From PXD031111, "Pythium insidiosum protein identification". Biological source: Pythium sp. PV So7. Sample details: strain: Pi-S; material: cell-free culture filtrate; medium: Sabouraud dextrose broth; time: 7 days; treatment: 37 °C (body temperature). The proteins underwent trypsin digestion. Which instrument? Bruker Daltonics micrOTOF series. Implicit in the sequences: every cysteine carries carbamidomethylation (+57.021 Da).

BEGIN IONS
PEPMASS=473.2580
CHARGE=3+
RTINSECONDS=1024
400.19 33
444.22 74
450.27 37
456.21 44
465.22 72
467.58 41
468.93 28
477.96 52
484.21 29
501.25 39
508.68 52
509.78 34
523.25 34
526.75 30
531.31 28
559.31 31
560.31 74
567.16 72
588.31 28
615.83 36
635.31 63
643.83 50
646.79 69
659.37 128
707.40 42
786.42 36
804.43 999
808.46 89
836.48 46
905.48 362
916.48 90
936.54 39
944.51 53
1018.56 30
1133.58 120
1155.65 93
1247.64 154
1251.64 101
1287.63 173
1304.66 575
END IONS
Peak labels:
| m/z | ion |
|---|---|
| 707.40 | y5 |
| 804.43 | y6 |
| 905.48 | y7 |
| 1018.56 | y8 |
| 509.78 | y8(2+) |
| 1133.58 | y9 |
| 1247.64 | y10 |
| 1304.66 | y11 |
| 400.19 | b4 |
| 786.42 | y6-H2O |
| 1287.63 | y11-NH3 |
| 643.83 | y11-H2O(2+) |
| 467.58 | parent-NH3(3+) |
| 456.21 | internal TPEQ |
Interpretation: IGNDLTPEQFKR [secure]
Modifications: none | Formula: C62H100N18O20 | Intensity explained: 64% | Bond coverage: 7 of 11 | Protein match: 4-hydroxyphenylpyruvate dioxygenase (P43SY_003425, A0AAD5LL67) | Position in protein: 344-355 | Observed mass: 1416.752 Da | Order not shown by the fragments: E8-R12